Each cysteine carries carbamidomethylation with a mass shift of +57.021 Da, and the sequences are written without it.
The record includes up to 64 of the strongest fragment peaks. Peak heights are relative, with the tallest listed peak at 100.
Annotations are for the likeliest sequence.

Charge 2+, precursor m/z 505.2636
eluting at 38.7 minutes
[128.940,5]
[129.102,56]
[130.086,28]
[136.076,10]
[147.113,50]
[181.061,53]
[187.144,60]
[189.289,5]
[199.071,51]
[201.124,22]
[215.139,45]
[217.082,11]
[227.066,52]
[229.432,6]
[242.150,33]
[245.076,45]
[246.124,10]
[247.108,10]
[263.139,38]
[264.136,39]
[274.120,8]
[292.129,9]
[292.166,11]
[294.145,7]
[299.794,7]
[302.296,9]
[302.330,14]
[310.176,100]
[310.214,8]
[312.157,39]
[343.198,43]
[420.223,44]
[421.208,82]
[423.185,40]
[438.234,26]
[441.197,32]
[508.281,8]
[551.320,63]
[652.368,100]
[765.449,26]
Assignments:
mz,ion
129.102,y1-18
130.086,y1-17
136.076,imm Y
147.113,y1
187.144,IT-28 internal
215.139,IT internal
217.082,a2
227.066,b2-18
242.150,LQ internal
245.076,b2
264.136,QY-28 internal
292.129,QY internal
292.166,y2-18
310.176,y2
343.198,TLQ internal
420.223,y3-18
421.208,y3-17
438.234,y3
441.197,b4-18
551.320,y4
652.368,y5
765.449,y6
Rank 1: EDITLQYK (confidence 99%)
Mods: none
Matched intensity: 74%
Protein match: Protein-glutamine gamma-glutamyltransferase 4 (Tgm4, A0A0R4J071)
Stretches of unproven order: E1-D2

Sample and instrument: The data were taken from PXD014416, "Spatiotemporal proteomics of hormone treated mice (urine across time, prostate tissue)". The biological material was derived from Mus musculus. Digestion of the proteins employed trypsin. The mass spectrometer used was Q Exactive, with HCD as the fragmentation method.